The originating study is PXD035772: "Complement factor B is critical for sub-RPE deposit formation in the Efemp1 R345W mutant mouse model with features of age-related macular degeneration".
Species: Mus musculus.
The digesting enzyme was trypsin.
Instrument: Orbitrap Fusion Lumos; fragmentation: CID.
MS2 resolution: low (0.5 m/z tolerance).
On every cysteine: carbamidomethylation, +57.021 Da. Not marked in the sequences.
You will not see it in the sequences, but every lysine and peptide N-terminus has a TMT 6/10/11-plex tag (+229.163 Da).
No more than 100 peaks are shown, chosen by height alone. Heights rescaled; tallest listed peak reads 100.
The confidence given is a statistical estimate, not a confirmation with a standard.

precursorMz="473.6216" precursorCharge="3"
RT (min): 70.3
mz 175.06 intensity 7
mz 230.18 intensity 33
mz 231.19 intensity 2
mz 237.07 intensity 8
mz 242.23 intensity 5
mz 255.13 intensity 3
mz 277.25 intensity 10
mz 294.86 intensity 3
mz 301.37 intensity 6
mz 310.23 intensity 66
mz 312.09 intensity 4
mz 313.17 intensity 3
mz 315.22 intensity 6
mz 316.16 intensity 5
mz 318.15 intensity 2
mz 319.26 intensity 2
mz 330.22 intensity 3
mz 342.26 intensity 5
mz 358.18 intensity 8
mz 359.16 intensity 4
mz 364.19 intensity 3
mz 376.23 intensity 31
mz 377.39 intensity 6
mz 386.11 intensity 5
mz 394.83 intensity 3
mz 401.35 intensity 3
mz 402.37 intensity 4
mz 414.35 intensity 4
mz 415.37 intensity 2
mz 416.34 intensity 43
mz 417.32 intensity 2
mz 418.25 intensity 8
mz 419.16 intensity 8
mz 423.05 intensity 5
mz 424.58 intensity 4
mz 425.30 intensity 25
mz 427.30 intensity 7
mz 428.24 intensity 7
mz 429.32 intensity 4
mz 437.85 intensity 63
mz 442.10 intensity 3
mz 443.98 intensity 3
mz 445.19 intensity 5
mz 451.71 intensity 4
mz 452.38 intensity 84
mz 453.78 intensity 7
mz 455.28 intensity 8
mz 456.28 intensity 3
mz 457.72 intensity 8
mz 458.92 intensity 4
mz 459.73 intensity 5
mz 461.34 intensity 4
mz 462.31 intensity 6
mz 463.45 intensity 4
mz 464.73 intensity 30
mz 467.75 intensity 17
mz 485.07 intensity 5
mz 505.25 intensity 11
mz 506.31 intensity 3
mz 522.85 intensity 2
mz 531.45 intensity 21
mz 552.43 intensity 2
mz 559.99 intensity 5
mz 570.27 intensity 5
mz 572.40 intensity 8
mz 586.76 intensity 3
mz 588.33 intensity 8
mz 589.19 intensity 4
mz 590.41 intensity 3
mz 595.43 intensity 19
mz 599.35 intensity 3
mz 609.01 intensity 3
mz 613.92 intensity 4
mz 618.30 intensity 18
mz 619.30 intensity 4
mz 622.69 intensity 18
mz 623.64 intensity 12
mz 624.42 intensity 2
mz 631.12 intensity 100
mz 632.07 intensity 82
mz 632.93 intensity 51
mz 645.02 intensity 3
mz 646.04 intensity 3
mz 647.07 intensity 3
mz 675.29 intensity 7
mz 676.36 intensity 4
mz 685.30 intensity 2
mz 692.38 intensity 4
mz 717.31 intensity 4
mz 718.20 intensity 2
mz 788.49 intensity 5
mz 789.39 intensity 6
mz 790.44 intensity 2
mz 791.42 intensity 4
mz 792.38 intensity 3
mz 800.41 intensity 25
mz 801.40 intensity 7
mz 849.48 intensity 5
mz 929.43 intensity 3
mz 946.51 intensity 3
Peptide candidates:
1. QFLGRDPK (99%)
Elemental formula: C59[13C]8H109N15[15N]2O16 | Calculated mass: 1417.8447 Da | Explained intensity: 20% | Source protein: Thimet oligopeptidase (Thop1, Q8C1A5) | Position in protein: 660-667 | Stretches of unproven order: none
What each peak is: 376.23 (y1) | 588.33 (y3) | 531.45 (y7 2+) | 358.18 (b1) | 505.25 (b2) | 618.30 (b3) | 675.29 (b4) | 416.34 (b5 2+) | 946.51 (b6) | 464.73 (b6-H2O 2+) | 467.75 (parent-H2O 3+) | 377.39 (y1 13C) | 506.31 (b2 13C) | 589.19 (y3 13C) | 619.30 (b3 13C) | 676.36 (b4 13C)